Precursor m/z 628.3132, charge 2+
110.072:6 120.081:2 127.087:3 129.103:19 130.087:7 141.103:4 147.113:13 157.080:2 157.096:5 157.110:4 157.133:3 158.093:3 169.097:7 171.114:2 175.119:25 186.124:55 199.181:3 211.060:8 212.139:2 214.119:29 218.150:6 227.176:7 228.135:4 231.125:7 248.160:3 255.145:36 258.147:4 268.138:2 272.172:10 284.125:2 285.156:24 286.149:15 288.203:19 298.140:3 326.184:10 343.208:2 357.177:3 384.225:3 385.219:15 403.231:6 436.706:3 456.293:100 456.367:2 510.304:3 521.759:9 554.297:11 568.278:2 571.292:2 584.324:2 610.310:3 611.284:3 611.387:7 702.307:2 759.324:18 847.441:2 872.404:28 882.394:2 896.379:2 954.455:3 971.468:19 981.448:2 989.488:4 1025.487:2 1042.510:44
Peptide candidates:
1) NVAVLGH[Carbamidomethyl]SGC[Carbamidomethyl]GK	fair
Precursor neutral mass: 1254.612 Da
Peak assignments:
y1 147.11
y6 702.31
y7 759.32
y8 872.40
y8++ 436.71
y9 971.47
y10 1042.51
y10++ 521.76
y11++ 571.29
b2 214.12
b3 285.16
b4 384.23
y1-H2O 129.10
y1-NH3 130.09
y9-NH3 954.46
y10-NH3 1025.49
a2 186.12
internal VA 171.11
H immonium 110.07

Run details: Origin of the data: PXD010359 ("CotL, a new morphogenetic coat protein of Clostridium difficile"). The sample derives from Clostridioides difficile 630. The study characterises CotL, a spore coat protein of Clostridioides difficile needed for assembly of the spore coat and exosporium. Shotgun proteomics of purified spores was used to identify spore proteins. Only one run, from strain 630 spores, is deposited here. Digestion enzyme: trypsin. The measurements used Q Exactive HF as the mass spectrometer and HCD for fragmentation.